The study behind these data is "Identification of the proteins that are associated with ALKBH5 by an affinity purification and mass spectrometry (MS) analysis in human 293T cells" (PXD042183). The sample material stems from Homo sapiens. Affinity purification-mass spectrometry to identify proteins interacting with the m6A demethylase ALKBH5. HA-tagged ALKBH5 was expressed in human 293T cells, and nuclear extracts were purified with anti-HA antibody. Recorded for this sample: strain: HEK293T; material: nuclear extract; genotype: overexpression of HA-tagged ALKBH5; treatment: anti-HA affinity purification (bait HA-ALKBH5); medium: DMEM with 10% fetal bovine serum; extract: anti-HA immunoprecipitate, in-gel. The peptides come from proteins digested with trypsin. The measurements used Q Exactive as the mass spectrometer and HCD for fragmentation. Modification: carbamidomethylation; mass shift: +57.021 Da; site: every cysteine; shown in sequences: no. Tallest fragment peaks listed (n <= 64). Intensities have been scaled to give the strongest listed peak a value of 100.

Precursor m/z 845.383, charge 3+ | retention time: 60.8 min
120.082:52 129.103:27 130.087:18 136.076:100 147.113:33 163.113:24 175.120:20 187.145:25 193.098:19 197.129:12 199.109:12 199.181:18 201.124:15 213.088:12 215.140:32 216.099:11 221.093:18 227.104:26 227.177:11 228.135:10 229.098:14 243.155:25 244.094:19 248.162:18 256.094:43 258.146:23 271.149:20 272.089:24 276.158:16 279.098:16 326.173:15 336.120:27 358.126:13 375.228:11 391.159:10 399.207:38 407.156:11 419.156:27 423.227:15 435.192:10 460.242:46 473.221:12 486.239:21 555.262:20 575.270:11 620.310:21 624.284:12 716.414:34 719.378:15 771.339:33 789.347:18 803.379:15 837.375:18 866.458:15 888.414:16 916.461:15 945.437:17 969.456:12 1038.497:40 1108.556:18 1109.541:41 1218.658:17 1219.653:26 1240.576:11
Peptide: [Delta:H(2)C(2)]-IMQSSSEVGYDAMAGDFVNMVEK
Confidence: probable
Lower-ranked matches: none close
Calculated mass: 2533.1175 Da | Matched intensity: 53% | Bonds covered: 15 of 22 | Source protein: 60 kDa heat shock protein, mitochondrial (HSPD1, P10809) | Protein's organism: Homo sapiens | Neutral mass: 2533.127 Da | Residues whose order the peaks leave open: I1-M2, S5-E7, Y10-A12, G15-D16, N19-M20
Matched peaks: 120.082 (Imm-F) | 129.103 (y1-H2O) | 130.087 (y1-NH3) | 136.076 (Imm-Y) | 147.113 (y1) | 193.098 (int(GY-CO)) | 216.099 (int(QS)) | 221.093 (int(GY)) | 243.155 (a2) | 244.094 (int(AGD)) | 258.146 (y2-H2O) | 271.149 (b2) | 276.158 (y2) | 279.098 (int(YD)) | 336.120 (int(GYD)) | 375.228 (y3) | 399.207 (b3) | 407.156 (int(GYDA)) | 435.192 (int(VGYD)) | 486.239 (b4) | 620.310 (y5) | 719.378 (y6) | 771.339 (b7-H2O) | 789.347 (b7) | 866.458 (y7) | 888.414 (b8) | 945.437 (b9) | 1038.497 (y9) | 1109.541 (y10) | 1240.576 (y11)